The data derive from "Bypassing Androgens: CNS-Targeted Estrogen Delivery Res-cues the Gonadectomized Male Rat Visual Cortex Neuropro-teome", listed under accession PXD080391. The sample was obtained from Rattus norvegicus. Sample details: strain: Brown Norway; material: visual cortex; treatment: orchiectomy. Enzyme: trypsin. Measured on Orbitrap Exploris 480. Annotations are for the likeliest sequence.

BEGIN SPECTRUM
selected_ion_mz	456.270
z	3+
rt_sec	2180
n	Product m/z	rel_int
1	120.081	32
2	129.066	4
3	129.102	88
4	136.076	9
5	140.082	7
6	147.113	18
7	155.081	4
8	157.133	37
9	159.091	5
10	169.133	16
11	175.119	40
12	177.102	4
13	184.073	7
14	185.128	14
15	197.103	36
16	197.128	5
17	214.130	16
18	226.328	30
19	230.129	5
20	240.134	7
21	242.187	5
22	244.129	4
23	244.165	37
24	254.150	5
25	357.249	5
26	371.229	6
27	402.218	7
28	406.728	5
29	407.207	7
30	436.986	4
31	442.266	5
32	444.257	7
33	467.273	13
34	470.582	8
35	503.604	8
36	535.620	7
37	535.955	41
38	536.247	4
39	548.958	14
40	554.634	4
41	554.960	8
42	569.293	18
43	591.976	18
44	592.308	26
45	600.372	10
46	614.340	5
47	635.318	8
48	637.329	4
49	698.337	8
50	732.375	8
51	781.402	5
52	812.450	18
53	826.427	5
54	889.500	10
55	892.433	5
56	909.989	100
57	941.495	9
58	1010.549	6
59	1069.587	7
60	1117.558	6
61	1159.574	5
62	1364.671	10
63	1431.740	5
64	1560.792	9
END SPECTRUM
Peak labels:
y1 147.11
y2 244.17
y3 357.25
y5 600.37
y7 812.45
y7^2+ 406.73
y8 941.50
y9 1069.59
b2 185.13
b9 1010.55
y1-H2O 129.10
a2 157.13
Possible sequences: {"LAIKEPDDKIPK": "secure"}
Formula: C62H107N15O19
Calculated monoisotopic mass: 1365.7868 Da
Cleavages seen: 8 of 11
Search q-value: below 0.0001
Taxon: Rattus norvegicus
Measured neutral mass: 1365.788 Da
Order taken from the database: L1-A2, P6-D7, D8-K9